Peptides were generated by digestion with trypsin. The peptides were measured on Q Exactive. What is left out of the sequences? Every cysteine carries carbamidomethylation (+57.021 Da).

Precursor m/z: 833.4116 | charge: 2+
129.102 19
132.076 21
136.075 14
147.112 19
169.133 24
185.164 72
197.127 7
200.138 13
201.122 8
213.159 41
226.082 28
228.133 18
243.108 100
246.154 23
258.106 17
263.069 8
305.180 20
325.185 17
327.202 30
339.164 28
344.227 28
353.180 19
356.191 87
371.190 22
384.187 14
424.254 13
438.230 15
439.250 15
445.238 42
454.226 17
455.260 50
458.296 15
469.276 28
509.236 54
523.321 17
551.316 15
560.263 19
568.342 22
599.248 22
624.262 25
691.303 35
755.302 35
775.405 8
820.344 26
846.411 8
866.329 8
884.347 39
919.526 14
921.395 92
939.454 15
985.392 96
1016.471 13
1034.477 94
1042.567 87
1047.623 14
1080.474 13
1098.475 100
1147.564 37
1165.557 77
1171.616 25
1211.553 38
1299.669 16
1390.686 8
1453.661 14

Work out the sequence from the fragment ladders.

The 2+ precursor ion, m/z 833.4116, has neutral mass 1664.809 Da.

The y ions, taken from the C-terminus, build up from water plus a proton (19.018):
y1 147.112: +128.094 = K
y3 305.180: +158.068 = a gap that fits A + S, or G + T (order open)
y5 509.236: +204.056 = a gap that fits G + M(+15.99) (order open)
y6 624.262: +115.026 = D
y7 755.302: +131.040 = M
y8 884.347: +129.045 = E
y9 985.392: +101.045 = T
y10 1098.475: +113.083 = L/I
y11 1211.553: +113.078 = L/I
y13 1453.661: +242.108 = a gap that fits E + L/I, or N + Q (order open)
Step from the final y ion to the whole peptide (MH+): 212.15 = a gap that fits L/I + V (order open)

b series, read from the N-terminus, beginning at a proton (1.007):
b2 213.159: +212.152 = a gap that fits L/I + V (order open)
b3 327.202: +114.043 = N
b4 455.260: +128.058 = Q
b5 568.342: +113.082 = L/I

Reading, N- to C-terminus: (212.152 Da)NQLLTEMD(204.056 Da)(158.068 Da)K (unresolved stretches are given as masses). Leu and Ile weigh the same, so both are written L.

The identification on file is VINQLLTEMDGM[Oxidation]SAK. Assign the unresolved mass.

- VI: calculated 212.152, observed 212.152
- GM[Oxidation]: calculated 204.057, observed 204.056
- SA: calculated 158.069, observed 158.068
The whole peptide comes to 1664.811 Da, against 1664.809 measured.

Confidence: confident, 99%
Assignments:
m/z 129.10: y1-H2O
m/z 147.11: y1
m/z 185.16: a2
m/z 200.14: y2-H2O
m/z 201.12: y2-NH3
m/z 213.16: b2
m/z 228.13: internal IN
m/z 243.11: internal NQ
m/z 305.18: y3
m/z 327.20: b3
m/z 356.19: internal INQ
m/z 438.23: b4-NH3
m/z 445.24: y5-CH4SO
m/z 455.26: b4
m/z 469.28: internal INQL
m/z 509.24: y5
m/z 551.32: b5-NH3
m/z 560.26: y6-CH4SO
m/z 568.34: b5
m/z 624.26: y6
m/z 691.30: y7-CH4SO
m/z 755.30: y7
m/z 820.34: y8-CH4SO
m/z 866.33: y8-H2O
m/z 884.35: y8
m/z 921.40: y9-CH4SO
m/z 985.39: y9
m/z 1034.48: y10-CH4SO
m/z 1080.47: y10-H2O
m/z 1098.48: y10
m/z 1147.56: y11-CH4SO
m/z 1211.55: y11
m/z 1453.66: y13